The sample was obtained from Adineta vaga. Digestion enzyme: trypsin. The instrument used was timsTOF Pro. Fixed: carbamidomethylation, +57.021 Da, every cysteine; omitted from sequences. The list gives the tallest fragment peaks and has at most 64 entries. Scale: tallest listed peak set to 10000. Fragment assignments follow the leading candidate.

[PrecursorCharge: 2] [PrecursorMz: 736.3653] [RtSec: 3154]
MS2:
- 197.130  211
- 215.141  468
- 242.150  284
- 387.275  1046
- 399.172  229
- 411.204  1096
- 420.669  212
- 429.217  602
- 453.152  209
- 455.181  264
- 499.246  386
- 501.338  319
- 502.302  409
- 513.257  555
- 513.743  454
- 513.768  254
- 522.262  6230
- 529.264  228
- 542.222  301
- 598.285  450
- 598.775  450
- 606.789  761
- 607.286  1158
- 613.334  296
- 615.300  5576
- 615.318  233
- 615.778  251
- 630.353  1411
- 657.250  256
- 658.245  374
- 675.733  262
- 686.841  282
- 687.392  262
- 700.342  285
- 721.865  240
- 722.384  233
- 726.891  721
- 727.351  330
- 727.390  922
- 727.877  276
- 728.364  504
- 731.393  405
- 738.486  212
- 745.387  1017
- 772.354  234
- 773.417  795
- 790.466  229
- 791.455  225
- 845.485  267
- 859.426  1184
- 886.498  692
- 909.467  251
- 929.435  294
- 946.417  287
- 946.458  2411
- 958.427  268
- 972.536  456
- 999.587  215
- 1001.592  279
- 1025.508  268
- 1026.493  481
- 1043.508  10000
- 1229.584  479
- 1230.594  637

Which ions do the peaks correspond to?
  387.275 y3 +IVR
  502.302 y4 +D
  630.353 y5 +Q
  745.387 y6 +D
  859.426 y7 +N
  946.458 y8 +S
  1043.508 y9 +P
  522.262 y9(2+)
  1229.584 y10 +W
  615.300 y10(2+)
  429.217 b3 +EIW
  727.351 b6 +PSN
  613.334 y5-NH3
  728.364 y6-NH3
  929.435 y8-NH3
  1025.508 y9-H2O
  1026.493 y9-NH3
  513.257 y9-H2O(2+)
  513.743 y9-NH3(2+)
  606.789 y10-NH3(2+)
  411.204 b3-H2O
  215.141 a2
  542.222 int PSNDQ
  657.250 int PSNDQD
  1230.594 y10 13C

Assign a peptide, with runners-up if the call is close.
EIWPSNDQDIVR
Estimated probability: 99%